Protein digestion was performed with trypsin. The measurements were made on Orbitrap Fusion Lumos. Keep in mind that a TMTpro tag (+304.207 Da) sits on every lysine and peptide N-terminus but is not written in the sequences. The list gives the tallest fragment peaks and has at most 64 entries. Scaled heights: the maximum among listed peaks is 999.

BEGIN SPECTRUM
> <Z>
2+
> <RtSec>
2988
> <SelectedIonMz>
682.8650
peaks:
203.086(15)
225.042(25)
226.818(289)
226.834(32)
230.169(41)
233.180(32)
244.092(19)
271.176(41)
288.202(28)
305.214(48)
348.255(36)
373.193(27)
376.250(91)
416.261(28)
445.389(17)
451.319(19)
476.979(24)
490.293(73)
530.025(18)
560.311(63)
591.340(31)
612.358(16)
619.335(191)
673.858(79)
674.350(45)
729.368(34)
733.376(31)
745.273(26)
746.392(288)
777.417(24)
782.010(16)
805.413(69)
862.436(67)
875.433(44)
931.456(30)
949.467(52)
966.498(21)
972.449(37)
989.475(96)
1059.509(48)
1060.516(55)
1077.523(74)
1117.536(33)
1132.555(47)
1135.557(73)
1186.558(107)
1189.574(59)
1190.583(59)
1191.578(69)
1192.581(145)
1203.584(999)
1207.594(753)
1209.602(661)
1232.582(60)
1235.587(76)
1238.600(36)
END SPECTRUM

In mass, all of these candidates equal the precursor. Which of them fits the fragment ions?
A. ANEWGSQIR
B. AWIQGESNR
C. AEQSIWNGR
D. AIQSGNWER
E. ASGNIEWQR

A
Match counts for b and y ions: 13 for A, 2 for B, 2 for C, 2 for D and 2 for E.

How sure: very strong
Explained peaks:
m/z 271.176: y2-NH3
m/z 288.202: y2
m/z 305.214: whole tag
m/z 348.255: a1
m/z 376.250: b1
m/z 416.261: y3
m/z 490.293: b2
m/z 560.311: y5
m/z 591.340: a3
m/z 619.335: b3
m/z 673.858: precursor-H2O²⁺
m/z 674.350: precursor-NH3²⁺
m/z 729.368: y6-NH3
m/z 746.392: y6
m/z 777.417: a4
m/z 805.413: b4
m/z 862.436: b5
m/z 875.433: y7
m/z 931.456: b6-H2O
m/z 949.467: b6
m/z 972.449: y8-NH3
m/z 989.475: y8
m/z 1059.509: b7-H2O
m/z 1060.516: b7-H2O 13C
m/z 1077.523: b7